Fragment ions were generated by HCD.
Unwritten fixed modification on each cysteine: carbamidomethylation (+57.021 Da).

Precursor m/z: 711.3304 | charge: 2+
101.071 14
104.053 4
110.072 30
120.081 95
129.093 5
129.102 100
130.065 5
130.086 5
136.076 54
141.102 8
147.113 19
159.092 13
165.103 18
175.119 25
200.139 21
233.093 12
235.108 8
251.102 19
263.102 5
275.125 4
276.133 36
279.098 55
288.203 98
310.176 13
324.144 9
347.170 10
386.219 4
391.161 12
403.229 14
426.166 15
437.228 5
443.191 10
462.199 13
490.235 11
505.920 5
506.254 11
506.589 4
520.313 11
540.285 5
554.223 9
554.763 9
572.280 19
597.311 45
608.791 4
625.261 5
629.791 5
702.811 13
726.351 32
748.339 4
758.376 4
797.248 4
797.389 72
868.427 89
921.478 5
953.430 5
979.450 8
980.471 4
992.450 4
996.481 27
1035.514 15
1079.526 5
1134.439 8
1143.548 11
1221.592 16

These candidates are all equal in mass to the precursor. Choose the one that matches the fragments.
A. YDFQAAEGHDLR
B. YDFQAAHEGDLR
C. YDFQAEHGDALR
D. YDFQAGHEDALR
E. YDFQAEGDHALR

(A)

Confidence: fairly confident, 90%
Explained peaks:
Imm-Q: 101.071
Imm-H: 110.072
Imm-F: 120.081
Imm-Y: 136.076
y1: 175.119
DF-CO internal: 235.108
a2: 251.102
DF internal: 263.102
FQ internal: 276.133
b2: 279.098
y2: 288.203
FQA internal: 347.170
DFQ internal: 391.161
y3: 403.229
b3: 426.166
DFQA internal: 462.199
y9-NH3++: 490.235
y4: 540.285
b4: 554.223
y10++: 572.280
y5: 597.311
b5: 625.261
y11++: 629.791
p-NH3++: 702.811
y6: 726.351
y7: 797.389
y8: 868.427
y9-NH3: 979.450
y9: 996.481
b10: 1134.439
y10: 1143.548